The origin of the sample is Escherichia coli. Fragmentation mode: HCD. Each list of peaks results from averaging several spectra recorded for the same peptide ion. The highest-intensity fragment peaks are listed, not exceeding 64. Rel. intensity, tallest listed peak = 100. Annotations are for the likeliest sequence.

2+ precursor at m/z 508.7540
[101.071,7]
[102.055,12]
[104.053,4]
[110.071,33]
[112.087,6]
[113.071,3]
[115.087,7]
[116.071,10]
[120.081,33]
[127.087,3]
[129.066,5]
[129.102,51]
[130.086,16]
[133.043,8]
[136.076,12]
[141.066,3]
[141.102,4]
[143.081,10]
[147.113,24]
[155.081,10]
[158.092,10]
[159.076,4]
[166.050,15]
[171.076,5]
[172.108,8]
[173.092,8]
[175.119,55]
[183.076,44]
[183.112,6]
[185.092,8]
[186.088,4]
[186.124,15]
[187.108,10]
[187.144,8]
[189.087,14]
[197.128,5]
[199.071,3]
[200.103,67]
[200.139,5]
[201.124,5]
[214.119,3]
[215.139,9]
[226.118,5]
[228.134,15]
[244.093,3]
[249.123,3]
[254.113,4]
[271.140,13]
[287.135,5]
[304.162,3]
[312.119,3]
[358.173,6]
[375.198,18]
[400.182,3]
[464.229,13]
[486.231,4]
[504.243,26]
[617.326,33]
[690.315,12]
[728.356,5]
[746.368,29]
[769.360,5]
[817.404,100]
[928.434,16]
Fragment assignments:
y1 175.119
y2 304.162
y3 375.198
y4 504.243
y5 617.326
y6 746.368
y7 817.404
b2 200.103
b3 271.140
b4 400.182
y1-NH3 158.092
y2-NH3 287.135
y3-NH3 358.173
y4-H2O 486.231
y6-H2O 728.356
y8-NH3 928.434
y8-H2O^2 464.229
b2-NH3 183.076
b3-NH3 254.113
a2 172.108
imm. Q 101.071
imm. E 102.055
imm. R-NH3 112.087
What it could be:
1. AQAEIEAER (almost certain)
Mods: none | Elemental formula: C41H69N13O17 | Matched intensity: 54% | Bonds covered: 7 of 8 | Source protein: ATP synthase subunit b (atpF, P0ABA0) | Species: Escherichia coli | Order taken from the database: A1-Q2